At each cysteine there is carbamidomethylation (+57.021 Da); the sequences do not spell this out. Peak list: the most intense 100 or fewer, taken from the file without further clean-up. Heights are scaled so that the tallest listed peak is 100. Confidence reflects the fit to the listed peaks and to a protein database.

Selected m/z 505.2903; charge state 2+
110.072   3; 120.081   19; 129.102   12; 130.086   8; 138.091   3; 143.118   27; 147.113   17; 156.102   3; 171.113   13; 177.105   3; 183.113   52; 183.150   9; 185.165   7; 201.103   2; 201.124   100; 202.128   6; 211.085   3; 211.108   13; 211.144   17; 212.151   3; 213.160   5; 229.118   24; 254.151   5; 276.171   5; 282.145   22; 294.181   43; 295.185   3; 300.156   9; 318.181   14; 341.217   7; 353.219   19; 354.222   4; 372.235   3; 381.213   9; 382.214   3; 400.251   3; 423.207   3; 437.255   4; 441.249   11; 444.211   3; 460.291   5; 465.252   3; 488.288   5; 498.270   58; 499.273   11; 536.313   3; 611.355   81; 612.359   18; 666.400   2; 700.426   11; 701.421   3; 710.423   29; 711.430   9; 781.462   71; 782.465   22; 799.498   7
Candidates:
1. EVAVIGFFK: 99%
Modifications: none
Theoretical neutral mass: 1008.5644 Da
Precursor mass error: +1.6 ppm
Organism: Ramazzottius varieornatus
Stretches of unproven order: E1-V2
Fragment matches:
- imm F, 120.081
- y1-H2O, 129.102
- y1-NH3, 130.086
- int VA-CO, 143.118
- y1, 147.113
- int VA, 171.113
- int VI-CO, 185.165
- a2, 201.124
- a2 isotope, 202.128
- b2-H2O, 211.108
- int VI, 213.160
- b2, 229.118
- y2-H2O, 276.171
- b3-H2O, 282.145
- y2, 294.181
- y2 isotope, 295.185
- b3, 300.156
- int IGF, 318.181
- int AVIG, 341.217
- b4-H2O, 381.213
- b4-H2O isotope, 382.214
- y3, 441.249
- int IGFF, 465.252
- y4, 498.270
- y4 isotope, 499.273
- y5, 611.355
- y5 isotope, 612.359
- y6, 710.423
- y6 isotope, 711.430
- y7, 781.462
- y7 isotope, 782.465

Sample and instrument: Species in the dataset: Ramazzottius varieornatus and Hypsibius exemplaris. Sample conditions: material: storage cells; treatment: starved 48 h. Digest: trypsin. Which instrument and fragmentation? Orbitrap Exploris 480 and HCD.